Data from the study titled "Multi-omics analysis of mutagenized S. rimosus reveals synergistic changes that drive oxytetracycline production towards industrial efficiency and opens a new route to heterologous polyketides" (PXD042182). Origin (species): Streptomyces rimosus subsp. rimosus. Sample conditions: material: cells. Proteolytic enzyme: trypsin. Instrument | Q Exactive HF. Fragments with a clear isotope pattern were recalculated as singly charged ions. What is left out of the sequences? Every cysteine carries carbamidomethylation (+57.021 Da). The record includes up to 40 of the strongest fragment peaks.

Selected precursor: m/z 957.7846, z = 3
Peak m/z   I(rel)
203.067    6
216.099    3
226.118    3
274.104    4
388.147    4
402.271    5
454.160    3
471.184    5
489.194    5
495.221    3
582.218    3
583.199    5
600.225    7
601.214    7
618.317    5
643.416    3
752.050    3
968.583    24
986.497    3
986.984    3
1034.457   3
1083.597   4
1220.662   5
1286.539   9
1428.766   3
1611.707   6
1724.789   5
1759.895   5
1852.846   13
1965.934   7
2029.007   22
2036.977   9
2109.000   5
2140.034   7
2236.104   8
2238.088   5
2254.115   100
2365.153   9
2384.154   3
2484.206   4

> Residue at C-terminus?
Lysine, K.

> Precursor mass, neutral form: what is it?
Multiplying (m/z − 1.00728) by 3 gives a neutral mass of 2870.332 Da.

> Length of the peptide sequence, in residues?
A total of 27 residues.

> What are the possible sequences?
SDANTEPQGPDTTEHAHDPEVLQLAAK, very high, 99%

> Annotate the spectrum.
m/z 402.271: y4
m/z 643.416: y6 +LQ
m/z 968.583: y9 +PEV
m/z 1083.597: y10 +D
m/z 1220.662: y11 +H
m/z 1428.766: y13 +HA
m/z 1759.895: y16 +TTE
m/z 986.497: y18²⁺ +PD
m/z 2029.007: y19 +G
m/z 2254.115: y21 +PQ
m/z 2484.206: y23 +TE
m/z 203.067: b2 +SD
m/z 274.104: b3 +A
m/z 388.147: b4 +N
m/z 489.194: b5 +T
m/z 2140.034: y20-NH3
m/z 2236.104: y21-H2O
m/z 2365.153: y22-H2O
m/z 471.184: b5-H2O
m/z 600.225: b6-H2O
m/z 601.214: b6-NH3
m/z 216.099: int. NT
m/z 226.118: int. PQ
m/z 495.221: int. PQGPD

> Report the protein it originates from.
Ankyrin repeats (3 copies) (SRIMR7_16680, A0ABY3Z0K8), residues 2 to 28.

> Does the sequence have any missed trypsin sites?
No.

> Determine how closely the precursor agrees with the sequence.
We calculate m/z 957.7846, so the error is 0.0 ppm.

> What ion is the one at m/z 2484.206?
m/z 2484.206 is due to y23, that is, the last 23 residues (TEPQGPDTTEHAHDPEVLQLAAK), charge 1+.